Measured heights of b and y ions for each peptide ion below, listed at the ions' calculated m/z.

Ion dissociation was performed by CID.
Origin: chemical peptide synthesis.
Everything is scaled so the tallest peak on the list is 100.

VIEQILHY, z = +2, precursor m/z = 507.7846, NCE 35
182.081 = 38 [y1]
213.160 = 33 [b2]
319.140 = 14 [y2]
342.202 = 12 [b3]
401.708 = 4 [y6 2+]
417.248 = 40 [b7 2+]
432.224 = 17 [y3]
458.250 = 5 [y7 2+]
470.261 = 7 [b4]
545.308 = 11 [y4]
583.345 = 9 [b5]
673.367 = 16 [y5]
696.429 = 11 [b6]
802.409 = 100 [y6]
833.488 = 34 [b7]
915.493 = 4 [y7]

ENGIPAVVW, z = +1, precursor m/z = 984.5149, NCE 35
304.166 = 1 [y2]
414.198 = 2 [b4]
511.251 = 2 [b5]
571.324 = 100 [y5]
582.288 = 3 [b6]
681.357 = 32 [b7]
741.429 = 3 [y7]
780.425 = 39 [b8]

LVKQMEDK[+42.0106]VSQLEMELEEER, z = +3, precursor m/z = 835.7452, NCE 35
281.627 = 2 [y4 2+]
300.681 = 2 [b5 2+]
304.162 = 11 [y2]
338.169 = 1 [y5 2+]
341.255 = 5 [b3]
402.690 = 1 [y6 2+]
422.715 = 3 [b7 2+]
433.204 = 37 [y3]
468.211 = 6 [y7 2+]
469.313 = 7 [b4]
507.768 = 7 [b8 2+]
532.732 = 6 [y8 2+]
557.302 = 28 [b9 2+]
562.247 = 55 [y4]
589.274 = 11 [y9 2+]
600.354 = 10 [b5]
600.818 = 12 [b10 2+]
653.303 = 14 [y10 2+]
664.848 = 19 [b11 2+]
675.331 = 60 [y5]
696.819 = 28 [y11 2+]
721.390 = 63 [b12 2+]
729.396 = 30 [b6]
746.353 = 25 [y12 2+]
785.911 = 64 [b13 2+]
804.373 = 69 [y6]
844.423 = 16 [b7]
851.431 = 11 [b14 2+]
888.920 = 14 [y14 2+]
915.952 = 45 [b15 2+]
935.414 = 76 [y7]
953.441 = 25 [y15 2+]
972.494 = 60 [b16 2+]
1014.529 = 17 [b8]
1018.961 = 11 [y16 2+]
1037.016 = 65 [b17 2+]
1064.456 = 100 [y8]
1082.990 = 18 [y17 2+]
1101.537 = 32 [b18 2+]
1113.597 = 39 [b9]
1147.038 = 12 [y18 2+]
1166.058 = 30 [b19 2+]
1177.541 = 38 [y9]
1196.572 = 7 [y19 2+]
1200.629 = 14 [b10]
1305.599 = 10 [y10]
1328.688 = 10 [b11]
1392.631 = 21 [y11]
1441.772 = 5 [b12]
1491.700 = 4 [y12]
1570.815 = 5 [b13]

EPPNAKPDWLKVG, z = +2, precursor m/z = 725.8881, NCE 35
303.203 = 2 [y3]
509.235 = 2 [b5]
574.790 = 3 [b10 2+]
602.366 = 6 [y5]
612.840 = 9 [y11 2+]
637.330 = 2 [b6]
638.838 = 3 [b11 2+]
661.367 = 64 [y12 2+]
688.372 = 13 [b12 2+]
717.393 = 100 [y6]
814.446 = 4 [y7]
849.410 = 2 [b8]
942.541 = 1 [y8]
1035.489 = 1 [b9]
1148.573 = 2 [b10]